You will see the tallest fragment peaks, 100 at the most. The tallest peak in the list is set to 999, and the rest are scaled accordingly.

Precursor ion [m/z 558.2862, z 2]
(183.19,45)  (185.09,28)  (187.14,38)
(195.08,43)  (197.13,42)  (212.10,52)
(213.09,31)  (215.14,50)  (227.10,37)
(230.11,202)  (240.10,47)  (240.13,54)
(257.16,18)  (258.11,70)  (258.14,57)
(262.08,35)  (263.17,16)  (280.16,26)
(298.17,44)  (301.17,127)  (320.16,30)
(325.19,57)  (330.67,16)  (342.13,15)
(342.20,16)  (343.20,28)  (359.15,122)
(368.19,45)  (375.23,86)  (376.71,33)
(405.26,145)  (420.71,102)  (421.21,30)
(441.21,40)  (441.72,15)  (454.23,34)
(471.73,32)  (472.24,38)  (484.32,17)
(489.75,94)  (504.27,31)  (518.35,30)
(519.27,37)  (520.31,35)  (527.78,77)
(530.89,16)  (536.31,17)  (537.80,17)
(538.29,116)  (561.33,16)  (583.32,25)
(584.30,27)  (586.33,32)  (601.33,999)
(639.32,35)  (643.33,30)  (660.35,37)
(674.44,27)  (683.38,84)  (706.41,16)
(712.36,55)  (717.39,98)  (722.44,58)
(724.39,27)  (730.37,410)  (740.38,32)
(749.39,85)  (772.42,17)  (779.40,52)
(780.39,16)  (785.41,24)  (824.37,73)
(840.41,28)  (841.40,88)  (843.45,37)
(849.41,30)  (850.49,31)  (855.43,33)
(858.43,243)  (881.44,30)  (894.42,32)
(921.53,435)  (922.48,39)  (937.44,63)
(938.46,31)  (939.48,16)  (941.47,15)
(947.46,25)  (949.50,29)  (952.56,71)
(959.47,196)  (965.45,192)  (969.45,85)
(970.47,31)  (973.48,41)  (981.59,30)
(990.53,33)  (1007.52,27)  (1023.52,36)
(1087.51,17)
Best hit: [Carbamyl]-LTQEPESIR
Confidence: 99%
Monoisotopic mass: 1114.5619 Da
Intensity explained: 42%
Source protein: Clathrin light chain B (CLTB, P09497)
Protein positions: 96-104
Order taken from the database: S7-I8
Fragment matches: b2-H2O 240.13 | b2 258.14 | y5^2 301.17 | TQE internal 359.15 | b3-H2O 368.19 | y3 375.23 | y7-H2O^2 420.71 | y7-NH3^2 421.21 | y8-NH3^2 471.73 | y4 504.27 | y5-H2O 583.32 | y5-NH3 584.30 | y5 601.33 | y6-H2O 712.36 | y6 730.37 | y7-H2O 840.41 | y7-NH3 841.40 | y7 858.43 | b8 941.47 | y8 959.47

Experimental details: Sample source (organism): Homo sapiens. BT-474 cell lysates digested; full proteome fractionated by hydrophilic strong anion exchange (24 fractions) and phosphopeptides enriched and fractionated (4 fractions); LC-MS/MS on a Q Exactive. Sample details: strain: BT-474; material: cultured breast cancer cells; extract: full proteome, hydrophilic strong anion exchange fractionation; fraction: 9. The proteins were cleaved with trypsin. Which fragmentation method? HCD.